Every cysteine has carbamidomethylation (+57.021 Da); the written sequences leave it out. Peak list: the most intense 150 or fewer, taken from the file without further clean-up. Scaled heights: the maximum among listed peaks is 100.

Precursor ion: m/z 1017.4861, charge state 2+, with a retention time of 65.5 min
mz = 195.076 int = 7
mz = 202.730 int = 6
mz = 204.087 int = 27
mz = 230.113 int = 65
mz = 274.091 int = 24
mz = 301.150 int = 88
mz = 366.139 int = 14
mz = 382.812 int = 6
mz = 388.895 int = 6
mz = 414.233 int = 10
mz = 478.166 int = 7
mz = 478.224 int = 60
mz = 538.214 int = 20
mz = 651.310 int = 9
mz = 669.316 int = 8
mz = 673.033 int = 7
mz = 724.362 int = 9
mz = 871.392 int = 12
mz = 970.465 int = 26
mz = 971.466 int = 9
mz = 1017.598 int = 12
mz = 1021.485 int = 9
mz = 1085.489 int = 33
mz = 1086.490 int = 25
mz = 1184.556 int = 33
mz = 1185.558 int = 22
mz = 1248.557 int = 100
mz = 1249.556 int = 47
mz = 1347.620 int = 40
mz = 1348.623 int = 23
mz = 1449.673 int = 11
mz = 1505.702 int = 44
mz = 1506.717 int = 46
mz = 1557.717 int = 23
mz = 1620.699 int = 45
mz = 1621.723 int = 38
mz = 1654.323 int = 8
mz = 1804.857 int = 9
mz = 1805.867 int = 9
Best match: TQALDGTVYDVM[Oxidation]FVSTDR
Estimated confidence: 99%
Elemental formula: C87H136N22O32S
Precursor mass error: +8.1 ppm
Share of listed intensity explained: 77%
Protein: Semaphorin-4D (SEMA4D, Q92854)
Location: 428-445
Measured neutral mass: 2032.958 Da
Stretches of unproven order: T1-Q2, G6-T7, F13-V14, S15-R18
Assigned peaks: b2 230.113, b3 301.150, b4 414.233, y4 478.224, b7-H2O 669.316, y6 724.362, y7 871.392, y8 970.465, y8 isotope 971.466, y9 1085.489, y9 isotope 1086.490, y10-CH4SO 1184.556, y10-CH4SO isotope 1185.558, y10 1248.557, y10 isotope 1249.556, y11 1347.620, y11 isotope 1348.623, y13 1505.702, y13 isotope 1506.717, y14 1620.699, y16 1804.857, y16 isotope 1805.867

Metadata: The origin of the sample is Homo sapiens. Experimental condition: material: exosomes (extracellular vesicles) from AML blasts; clinical group: acute myeloid leukemia; method: LC-MS/MS, Q Exactive. Digestion: trypsin. The method of fragmentation was HCD.